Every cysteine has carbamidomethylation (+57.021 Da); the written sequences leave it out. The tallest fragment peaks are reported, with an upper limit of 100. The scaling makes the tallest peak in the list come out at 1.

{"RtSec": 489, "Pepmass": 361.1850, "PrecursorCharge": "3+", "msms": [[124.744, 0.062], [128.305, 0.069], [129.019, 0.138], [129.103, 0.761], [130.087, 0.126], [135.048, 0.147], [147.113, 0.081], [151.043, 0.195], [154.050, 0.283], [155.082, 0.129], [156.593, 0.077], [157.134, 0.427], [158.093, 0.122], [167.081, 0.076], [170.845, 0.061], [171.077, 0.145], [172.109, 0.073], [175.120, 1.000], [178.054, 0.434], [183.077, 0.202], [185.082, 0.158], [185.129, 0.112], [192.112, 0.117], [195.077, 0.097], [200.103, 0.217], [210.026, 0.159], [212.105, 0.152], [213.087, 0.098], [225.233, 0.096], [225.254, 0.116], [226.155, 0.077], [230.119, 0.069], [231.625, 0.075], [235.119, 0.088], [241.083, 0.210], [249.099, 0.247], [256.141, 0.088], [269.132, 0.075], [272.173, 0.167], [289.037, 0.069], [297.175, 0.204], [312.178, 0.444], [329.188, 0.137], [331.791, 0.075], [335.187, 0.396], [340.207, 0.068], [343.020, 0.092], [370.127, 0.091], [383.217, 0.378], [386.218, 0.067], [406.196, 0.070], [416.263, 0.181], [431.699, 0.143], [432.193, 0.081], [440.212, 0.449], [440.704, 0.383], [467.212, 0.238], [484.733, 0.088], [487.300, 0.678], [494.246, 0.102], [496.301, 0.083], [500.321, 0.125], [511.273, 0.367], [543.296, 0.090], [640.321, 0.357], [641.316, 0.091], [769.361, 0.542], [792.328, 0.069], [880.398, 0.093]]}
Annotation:
mz,ion
156.593,y_2++
157.134,a_2
158.093,y_1-NH3
175.120,y_1
185.129,b_2
256.141,y_4++
312.178,y_2
440.212,y_7-H2O++
440.704,y_7-NH3++
484.733,y_8++
494.246,y_4-NH3
511.273,y_4
640.321,y_5
769.361,y_6
880.398,y_7-NH3
Peptide: LAQEEAQHR
Estimated probability: 95%
Runners-up: LAQEEQAHR, 5%
The order of two neighbouring residues is in doubt.
Precursor mass error: +1.8 ppm
Backbone bonds with an ion: 7 of 8
Protein: Alanine--tRNA ligase, mitochondrial (AARS2, Q5JTZ9)
Species: Homo sapiens
Neutral mass: 1080.533 Da
Order not fixed by the main ion series: A6-Q7

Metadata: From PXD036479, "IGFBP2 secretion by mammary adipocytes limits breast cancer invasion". Source organism: Homo sapiens. Digested with trypsin. The mass spectrometer used was Q Exactive HF, with HCD as the fragmentation method.